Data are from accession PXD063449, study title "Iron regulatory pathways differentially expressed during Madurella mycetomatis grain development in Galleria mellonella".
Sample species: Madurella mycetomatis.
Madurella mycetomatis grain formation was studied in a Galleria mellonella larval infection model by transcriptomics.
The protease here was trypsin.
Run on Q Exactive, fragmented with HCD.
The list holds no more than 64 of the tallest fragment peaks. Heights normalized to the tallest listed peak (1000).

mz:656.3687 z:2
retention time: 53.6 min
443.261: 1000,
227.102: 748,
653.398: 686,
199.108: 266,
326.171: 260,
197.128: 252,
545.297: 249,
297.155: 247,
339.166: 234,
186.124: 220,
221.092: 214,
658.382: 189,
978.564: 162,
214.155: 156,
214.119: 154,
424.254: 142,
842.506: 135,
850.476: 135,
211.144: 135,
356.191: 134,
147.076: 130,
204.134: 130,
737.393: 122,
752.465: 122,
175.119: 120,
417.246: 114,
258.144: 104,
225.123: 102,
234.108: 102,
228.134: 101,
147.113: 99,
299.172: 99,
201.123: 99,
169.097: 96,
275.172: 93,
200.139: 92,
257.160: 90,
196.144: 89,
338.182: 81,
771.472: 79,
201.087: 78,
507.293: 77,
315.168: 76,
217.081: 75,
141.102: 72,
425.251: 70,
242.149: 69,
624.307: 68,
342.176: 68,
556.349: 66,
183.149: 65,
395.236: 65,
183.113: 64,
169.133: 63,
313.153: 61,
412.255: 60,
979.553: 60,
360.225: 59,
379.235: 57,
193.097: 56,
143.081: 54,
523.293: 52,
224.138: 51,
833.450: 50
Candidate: YGLPEVPLPAQK
How sure: 0.99
Other possibilities: none in contention
Modified residues: none
Calculated monoisotopic mass: 1310.7234 Da
Explained intensity: 36%
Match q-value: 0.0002
Organism: Madurella mycetomatis
Precursor neutral mass: 1310.723 Da
Order not shown by the fragments: Y1-G2, P4-E5, P9-A10
Matched peaks:
443.261: 1000 = y4,
227.102: 748 = none,
653.398: 686 = y6,
199.108: 266 = none,
326.171: 260 = int. PEV,
197.128: 252 = none,
545.297: 249 = none,
297.155: 247 = int. PAQ,
339.166: 234 = none,
186.124: 220 = none,
221.092: 214 = b2,
658.382: 189 = none,
978.564: 162 = y9,
214.155: 156 = none,
214.119: 154 = none,
424.254: 142 = none,
842.506: 135 = none,
850.476: 135 = none,
211.144: 135 = none,
356.191: 134 = none,
147.076: 130 = none,
204.134: 130 = none,
737.393: 122 = none,
752.465: 122 = y7,
175.119: 120 = none,
417.246: 114 = none,
258.144: 104 = y2-NH3,
225.123: 102 = none,
234.108: 102 = none,
228.134: 101 = none,
147.113: 99 = y1,
299.172: 99 = none,
201.123: 99 = none,
169.097: 96 = none,
275.172: 93 = y2,
200.139: 92 = none,
257.160: 90 = y2-H2O,
196.144: 89 = none,
338.182: 81 = none,
771.472: 79 = none,
201.087: 78 = none,
507.293: 77 = int. PLPAQ,
315.168: 76 = none,
217.081: 75 = none,
141.102: 72 = none,
425.251: 70 = y4-H2O,
242.149: 69 = none,
624.307: 68 = none,
342.176: 68 = none,
556.349: 66 = y5,
183.149: 65 = none,
395.236: 65 = none,
183.113: 64 = none,
169.133: 63 = none,
313.153: 61 = none,
412.255: 60 = none,
979.553: 60 = none,
360.225: 59 = none,
379.235: 57 = int. PLPA,
193.097: 56 = a2,
143.081: 54 = none,
523.293: 52 = none,
224.138: 51 = none,
833.450: 50 = none
Likely co-fragmented peptide: QINIAIIGAGGVGK (2+, m/z 655.89): y2 (204.134), b2 (242.149), b3 (356.191), y4 (360.225), y5 (417.246), y9 (771.472), y10 (842.506)